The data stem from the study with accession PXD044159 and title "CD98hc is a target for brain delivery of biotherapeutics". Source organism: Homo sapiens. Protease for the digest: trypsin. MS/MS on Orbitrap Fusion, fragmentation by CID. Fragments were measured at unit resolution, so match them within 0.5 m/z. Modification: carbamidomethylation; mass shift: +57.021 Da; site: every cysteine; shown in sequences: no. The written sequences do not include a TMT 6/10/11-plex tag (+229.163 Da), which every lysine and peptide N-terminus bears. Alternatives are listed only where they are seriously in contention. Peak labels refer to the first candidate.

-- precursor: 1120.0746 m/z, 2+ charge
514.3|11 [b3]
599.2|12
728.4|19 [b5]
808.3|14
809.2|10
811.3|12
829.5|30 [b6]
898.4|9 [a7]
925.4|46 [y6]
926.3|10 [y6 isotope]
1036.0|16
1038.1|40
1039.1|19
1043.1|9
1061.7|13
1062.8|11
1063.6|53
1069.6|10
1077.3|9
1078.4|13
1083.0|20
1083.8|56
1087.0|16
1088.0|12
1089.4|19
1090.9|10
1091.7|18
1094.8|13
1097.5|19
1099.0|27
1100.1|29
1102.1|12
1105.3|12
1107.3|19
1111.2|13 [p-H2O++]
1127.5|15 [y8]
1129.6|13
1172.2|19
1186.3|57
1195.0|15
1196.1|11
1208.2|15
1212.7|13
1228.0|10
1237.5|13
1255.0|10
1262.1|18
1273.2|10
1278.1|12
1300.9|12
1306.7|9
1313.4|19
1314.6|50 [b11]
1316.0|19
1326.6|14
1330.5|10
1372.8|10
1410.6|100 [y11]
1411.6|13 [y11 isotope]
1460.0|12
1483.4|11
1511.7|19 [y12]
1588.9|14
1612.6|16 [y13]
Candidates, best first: {"GLNLTTPGESDGFCANK": 0.90}
Modified residues: only the fixed ones | Monoisotopic mass: 2238.1356 Da | Share of listed intensity explained: 29% | Bond coverage: 6 of 16 | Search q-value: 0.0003 | Protein: Coronin-7 (CORO7, P57737) | Protein positions: 492-508 | Species: Homo sapiens | Stretches of unproven order: G1-N3, P7-E9, S10-D11, G12-K17